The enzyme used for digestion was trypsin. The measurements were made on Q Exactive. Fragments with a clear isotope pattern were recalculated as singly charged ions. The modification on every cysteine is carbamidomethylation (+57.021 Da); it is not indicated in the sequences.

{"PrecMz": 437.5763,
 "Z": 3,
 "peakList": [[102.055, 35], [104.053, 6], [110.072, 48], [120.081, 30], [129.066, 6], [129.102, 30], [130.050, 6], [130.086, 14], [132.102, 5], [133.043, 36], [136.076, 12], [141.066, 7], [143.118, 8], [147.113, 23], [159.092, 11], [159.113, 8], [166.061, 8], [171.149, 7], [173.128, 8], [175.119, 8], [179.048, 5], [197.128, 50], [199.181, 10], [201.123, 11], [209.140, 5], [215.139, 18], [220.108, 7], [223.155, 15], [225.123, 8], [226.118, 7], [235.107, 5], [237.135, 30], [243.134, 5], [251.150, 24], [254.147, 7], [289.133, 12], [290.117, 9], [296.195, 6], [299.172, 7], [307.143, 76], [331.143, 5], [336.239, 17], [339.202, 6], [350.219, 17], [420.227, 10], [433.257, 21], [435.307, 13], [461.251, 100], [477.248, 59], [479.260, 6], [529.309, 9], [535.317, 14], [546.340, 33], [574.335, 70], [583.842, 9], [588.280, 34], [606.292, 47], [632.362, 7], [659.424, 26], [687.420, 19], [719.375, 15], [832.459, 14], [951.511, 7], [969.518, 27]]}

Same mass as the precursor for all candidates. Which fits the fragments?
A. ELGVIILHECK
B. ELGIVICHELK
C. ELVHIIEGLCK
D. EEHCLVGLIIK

The answer is C, ELVHIIEGLCK. The number of matched b and y ions is 3 for A, 2 for B, 10 for C and 1 for D.

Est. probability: 99%
Ions assigned:
- y1, 147.11
- y2, 307.14
- y3, 420.23
- y4, 477.25
- y5, 606.29
- y6, 719.38
- y7, 832.46
- y8, 969.52
- b2, 243.13
- b4, 479.26
- y1-H2O, 129.10
- y1-NH3, 130.09
- y2-H2O, 289.13
- y2-NH3, 290.12
- y5-H2O, 588.28
- y8-H2O, 951.51
- b2-H2O, 225.12
- b4-H2O, 461.25
- b5-H2O, 574.34
- b6-H2O, 687.42
- a1, 102.06
- a2, 215.14
- internal-VH-CO, 209.14
- internal-HI-CO, 223.16
- internal-VH, 237.14
- internal-HI, 251.15
- internal-GLC, 331.14
- internal-LVH, 350.22
- immonium H, 110.07
- immonium C(cam), 133.04